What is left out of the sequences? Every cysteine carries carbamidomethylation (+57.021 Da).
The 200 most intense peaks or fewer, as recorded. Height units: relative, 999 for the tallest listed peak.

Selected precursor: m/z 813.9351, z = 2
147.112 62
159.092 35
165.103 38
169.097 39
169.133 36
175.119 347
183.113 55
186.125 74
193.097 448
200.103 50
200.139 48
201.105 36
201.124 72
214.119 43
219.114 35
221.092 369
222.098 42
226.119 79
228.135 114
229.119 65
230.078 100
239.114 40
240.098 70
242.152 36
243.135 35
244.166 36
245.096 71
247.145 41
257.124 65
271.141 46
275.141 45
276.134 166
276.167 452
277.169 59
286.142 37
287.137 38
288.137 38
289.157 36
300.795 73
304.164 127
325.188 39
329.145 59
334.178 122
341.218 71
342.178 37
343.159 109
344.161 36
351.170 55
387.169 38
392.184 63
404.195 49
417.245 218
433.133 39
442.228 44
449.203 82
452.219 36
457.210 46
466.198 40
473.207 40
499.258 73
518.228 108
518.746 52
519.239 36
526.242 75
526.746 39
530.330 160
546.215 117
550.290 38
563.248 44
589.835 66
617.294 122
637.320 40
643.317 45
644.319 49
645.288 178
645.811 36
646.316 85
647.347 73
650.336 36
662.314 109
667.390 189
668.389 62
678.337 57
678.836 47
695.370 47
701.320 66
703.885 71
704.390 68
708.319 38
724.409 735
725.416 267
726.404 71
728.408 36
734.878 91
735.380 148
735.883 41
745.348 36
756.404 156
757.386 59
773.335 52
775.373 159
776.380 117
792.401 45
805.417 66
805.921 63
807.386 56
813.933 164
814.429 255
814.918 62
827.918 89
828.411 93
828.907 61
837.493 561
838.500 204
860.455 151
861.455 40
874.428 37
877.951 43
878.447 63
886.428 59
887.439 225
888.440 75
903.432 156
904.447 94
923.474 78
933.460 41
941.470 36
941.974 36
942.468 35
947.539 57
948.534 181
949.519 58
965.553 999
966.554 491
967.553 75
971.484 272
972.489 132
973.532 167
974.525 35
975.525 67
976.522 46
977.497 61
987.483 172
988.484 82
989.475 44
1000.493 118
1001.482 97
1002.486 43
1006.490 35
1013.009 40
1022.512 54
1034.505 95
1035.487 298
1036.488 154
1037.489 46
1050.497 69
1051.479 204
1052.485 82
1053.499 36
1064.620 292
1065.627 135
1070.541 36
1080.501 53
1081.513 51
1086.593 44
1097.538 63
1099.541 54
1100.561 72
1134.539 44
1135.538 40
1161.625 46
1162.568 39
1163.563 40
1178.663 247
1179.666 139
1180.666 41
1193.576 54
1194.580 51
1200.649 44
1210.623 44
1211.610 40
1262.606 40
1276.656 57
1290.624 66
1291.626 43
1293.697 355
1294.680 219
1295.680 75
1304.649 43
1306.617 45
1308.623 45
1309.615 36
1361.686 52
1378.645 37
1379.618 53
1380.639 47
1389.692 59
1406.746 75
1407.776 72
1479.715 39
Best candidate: GYLDNVQLGHILER
How sure: 0.99
Modifications: none
Elemental formula: C72H115N21O22
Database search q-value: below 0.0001
From protein: ATP-binding cassette sub-family D member 3 (Abcd3, P16970)
Organism: Rattus norvegicus
Precursor neutral mass: 1625.856 Da
Residues the ladder does not order: G1-Y2
Peak identities: y(8)+ (965.55); y(6)+ (724.41); y(7)+ (837.49); y(8)+ M+1 (966.55); a(2)+ (193.10); b(2)+ (221.09); y(11)+ (1293.70); y(1)+ (175.12); y(9)+ (1064.62); y(6)+ M+1 (725.42); prec++ M+1 (814.43); y(10)+ (1178.66); y(3)+ (417.25); y(7)+ M+1 (838.50); y(5)+ (667.39); y(8)-NH3+ (948.53); b(6)-NH3+ (645.29); prec++ (813.93); y(4)+ (530.33); y(10)+ M+1 (1179.67); y(9)+ M+1 (1065.63); y(2)+ (304.16); b(3)+ (334.18); b(5)-NH3+ (546.22); VQ internal (228.14); b(6)+ (662.31); LDN internal (343.16); DN internal (230.08); b(4)+ (449.20); y(8)+ M+2 (967.55); NV-CO internal (186.13); y(11)++ (647.35); LD-CO internal (201.12); y(12)++ (703.89); VQL internal (341.22); y(12)++ M+1 (704.39); y(10)++ (589.84); prec-NH3++ (805.42); LD internal (229.12); YLD internal (392.18); prec-NH3++ M+1 (805.92); b(10)+ (1097.54); y(5)+ M+1 (668.39); b(8)-NH3+ (886.43); DNV internal (329.15); y(8)-H2O+ (947.54); y(11)-NH3+ (1276.66); b(10)-NH3+ (1080.50); b(10)-NH3+ M+1 (1081.51); VQ-CO internal (200.14); LDNV internal (442.23); b(5)+ (563.25); b(11)+ (1210.62); NV internal (214.12); y(10)+ M+2 (1180.67); y(2)-NH3+ (287.14); NVQ internal (342.18); LDN internal M+1 (344.16); LE internal (243.14)

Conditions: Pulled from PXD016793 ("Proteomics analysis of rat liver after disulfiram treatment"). The sample comes from Rattus norvegicus. Sample details: strain: Sprague-Dawley; material: liver; treatment: none (standard diet alone); dose: 0 mg/kg body weight; medium: standard diet; time: 12 weeks. The enzyme used for digestion was trypsin. How were the spectra acquired? On Q Exactive, using HCD.